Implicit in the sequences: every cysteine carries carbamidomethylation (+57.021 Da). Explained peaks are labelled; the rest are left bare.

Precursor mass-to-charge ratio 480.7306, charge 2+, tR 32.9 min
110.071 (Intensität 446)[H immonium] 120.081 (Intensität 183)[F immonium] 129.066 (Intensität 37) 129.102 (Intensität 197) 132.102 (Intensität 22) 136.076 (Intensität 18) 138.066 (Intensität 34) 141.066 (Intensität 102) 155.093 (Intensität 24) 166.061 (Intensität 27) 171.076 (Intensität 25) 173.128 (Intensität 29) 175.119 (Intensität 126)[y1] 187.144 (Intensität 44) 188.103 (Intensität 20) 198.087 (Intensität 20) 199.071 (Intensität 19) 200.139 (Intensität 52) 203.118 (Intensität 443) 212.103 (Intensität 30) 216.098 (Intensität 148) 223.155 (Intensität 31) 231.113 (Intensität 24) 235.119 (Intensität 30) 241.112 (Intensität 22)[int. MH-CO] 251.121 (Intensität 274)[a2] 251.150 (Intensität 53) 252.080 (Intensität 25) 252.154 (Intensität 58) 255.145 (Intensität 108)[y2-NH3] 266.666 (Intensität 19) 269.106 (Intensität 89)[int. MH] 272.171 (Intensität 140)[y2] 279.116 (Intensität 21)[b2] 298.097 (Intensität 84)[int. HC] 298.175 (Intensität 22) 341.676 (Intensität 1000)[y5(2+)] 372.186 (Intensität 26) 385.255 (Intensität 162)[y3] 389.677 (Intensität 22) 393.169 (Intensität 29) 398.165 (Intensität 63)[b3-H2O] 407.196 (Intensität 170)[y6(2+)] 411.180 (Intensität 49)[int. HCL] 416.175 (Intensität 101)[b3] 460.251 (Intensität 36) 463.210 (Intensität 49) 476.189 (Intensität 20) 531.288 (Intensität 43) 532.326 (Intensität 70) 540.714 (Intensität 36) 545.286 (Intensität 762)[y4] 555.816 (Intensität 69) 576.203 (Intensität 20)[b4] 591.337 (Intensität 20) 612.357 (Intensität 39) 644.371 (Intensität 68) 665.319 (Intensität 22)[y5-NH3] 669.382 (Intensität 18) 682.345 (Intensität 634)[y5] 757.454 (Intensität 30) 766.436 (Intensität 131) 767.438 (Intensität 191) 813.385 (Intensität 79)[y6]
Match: FMHCLPR (confidence 0.99)
Modifications: only the fixed ones
Molecular formula: C42H65N13O9S2
Error: -0.3 ppm
From protein: ornithine carbamoyltransferase (A0A0F7SHH6)
Protein positions: 392-398
Protein's organism: Phaffia rhodozyma
Order not shown by the fragments: none

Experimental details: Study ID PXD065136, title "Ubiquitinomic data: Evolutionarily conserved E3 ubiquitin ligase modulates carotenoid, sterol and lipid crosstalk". The biological source of the sample is Phaffia rhodozyma. Proteins were extracted from 12 h cultures in urea buffer, alkylated with iodoacetamide, digested with trypsin and desalted on C18. K-ε-GG peptides were enriched by antibody. Analysis used nanoLC C18 on a Q Exactive HF-X in positive mode, DDA top20 with HCD. Sample conditions: strain: CBS 6938; material: cells; time: 12 h culture; extract: K-ε-GG ubiquitin remnant peptide enrichment. enzyme=trypsin. Acquisition details: instrument Q Exactive HF-X, fragmentation HCD.